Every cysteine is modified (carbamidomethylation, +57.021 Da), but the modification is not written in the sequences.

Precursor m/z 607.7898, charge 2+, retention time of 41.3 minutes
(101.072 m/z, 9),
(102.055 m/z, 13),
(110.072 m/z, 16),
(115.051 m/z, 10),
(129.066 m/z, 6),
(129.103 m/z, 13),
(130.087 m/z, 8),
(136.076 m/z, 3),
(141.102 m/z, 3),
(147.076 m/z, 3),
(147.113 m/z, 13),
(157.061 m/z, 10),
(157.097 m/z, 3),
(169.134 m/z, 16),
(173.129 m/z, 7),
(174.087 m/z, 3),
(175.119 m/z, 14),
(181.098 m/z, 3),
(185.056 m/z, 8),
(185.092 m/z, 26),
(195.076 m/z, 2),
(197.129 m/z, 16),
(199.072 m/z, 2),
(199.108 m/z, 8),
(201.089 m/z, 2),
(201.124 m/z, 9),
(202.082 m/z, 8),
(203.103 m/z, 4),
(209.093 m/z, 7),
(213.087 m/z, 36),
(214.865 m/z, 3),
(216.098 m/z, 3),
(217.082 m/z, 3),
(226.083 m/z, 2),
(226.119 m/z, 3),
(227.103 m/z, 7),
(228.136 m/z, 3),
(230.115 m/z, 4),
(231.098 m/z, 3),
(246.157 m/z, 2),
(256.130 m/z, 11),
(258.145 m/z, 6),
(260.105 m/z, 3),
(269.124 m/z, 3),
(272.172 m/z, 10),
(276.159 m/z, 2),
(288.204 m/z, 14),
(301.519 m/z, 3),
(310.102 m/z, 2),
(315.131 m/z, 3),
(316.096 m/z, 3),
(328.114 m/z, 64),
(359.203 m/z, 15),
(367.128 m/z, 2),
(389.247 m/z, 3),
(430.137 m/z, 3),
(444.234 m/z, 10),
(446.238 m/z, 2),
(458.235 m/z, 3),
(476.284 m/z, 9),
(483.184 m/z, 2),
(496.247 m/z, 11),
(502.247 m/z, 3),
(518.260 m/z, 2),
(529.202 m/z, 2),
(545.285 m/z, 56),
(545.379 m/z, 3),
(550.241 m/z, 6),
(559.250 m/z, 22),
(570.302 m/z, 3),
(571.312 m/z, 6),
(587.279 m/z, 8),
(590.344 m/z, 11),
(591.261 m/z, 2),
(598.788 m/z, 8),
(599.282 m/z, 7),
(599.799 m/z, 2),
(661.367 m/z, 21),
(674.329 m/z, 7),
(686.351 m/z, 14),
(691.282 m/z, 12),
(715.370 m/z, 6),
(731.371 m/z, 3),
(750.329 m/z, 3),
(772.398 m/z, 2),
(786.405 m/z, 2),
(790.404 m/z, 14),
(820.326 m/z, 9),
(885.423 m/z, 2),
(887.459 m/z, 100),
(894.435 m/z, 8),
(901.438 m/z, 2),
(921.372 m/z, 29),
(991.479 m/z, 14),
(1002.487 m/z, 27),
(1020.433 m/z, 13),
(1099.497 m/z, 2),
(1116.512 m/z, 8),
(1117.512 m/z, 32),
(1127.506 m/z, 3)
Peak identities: y8 at 887.459, b3 at 328.114, b2 at 213.087, y10 at 1117.512, y9 at 1002.487, a2 at 185.092, y6 at 661.367, y1 at 175.119, y7 at 790.404, y2 at 288.204, Imm-E at 102.055, y8 2+ at 444.234, y4 at 476.284, PE-CO internal at 199.108, precursor-H2O 2+ at 598.788, NS internal at 202.082, PE internal at 227.103, PE-H2O internal at 209.093, EAN internal at 315.131, y3 at 389.247, NS-CO internal at 174.087, b3-H2O at 310.102, y7-H2O at 772.398, y10-H2O at 1099.497, EA internal at 201.089, b2-H2O at 195.076
Sequence: PDDPEANSTIR (90%)
Modified residues: none | Chemical formula: C49H79N15O21 | Intensity explained: 45% | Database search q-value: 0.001

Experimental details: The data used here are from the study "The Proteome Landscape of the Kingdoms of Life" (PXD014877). Automated in-StageTip (PreOmics iST) lysis, reduction and alkylation at 95 °C, trypsin/LysC digestion; eukaryotic peptides fractionated into 8 high-pH reversed-phase fractions; nanoLC on uPAC micropillar columns, label-free DDA on Q Exactive HF-X. Sample conditions: organism: Gallus gallus; fraction: high-pH fraction 7. Digestion was done with trypsin. Fragmentation technique: HCD.